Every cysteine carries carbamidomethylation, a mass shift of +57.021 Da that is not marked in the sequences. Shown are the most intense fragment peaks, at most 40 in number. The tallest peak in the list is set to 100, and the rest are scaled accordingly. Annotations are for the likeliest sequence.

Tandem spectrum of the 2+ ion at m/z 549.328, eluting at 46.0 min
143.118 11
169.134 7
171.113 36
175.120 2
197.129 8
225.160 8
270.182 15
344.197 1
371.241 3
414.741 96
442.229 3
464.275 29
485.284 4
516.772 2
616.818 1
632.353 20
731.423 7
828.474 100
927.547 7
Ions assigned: 175.120: y1; 371.241: y3; 485.284: y4; 632.353: y5; 731.423: y6; 828.474: y7; 414.741: y7^2+; 927.547: y8; 464.275: y8^2+; 171.113: b2; 270.182: b3; 143.118: a2; 169.134: internal VP-CO; 197.129: internal VP; 344.197: internal PVF
Top hit: AVVPVFNPVR (prob. 99%)
Modifications: none
Explained intensity: 96%
Source protein: PiggyBac transposable element-derived protein 1 (PGBD1, Q96JS3)
Taxon: Homo sapiens
Neutral mass: 1096.641 Da

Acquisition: Origin (species): Homo sapiens. Protease: trypsin. Peptide fragmentation: HCD.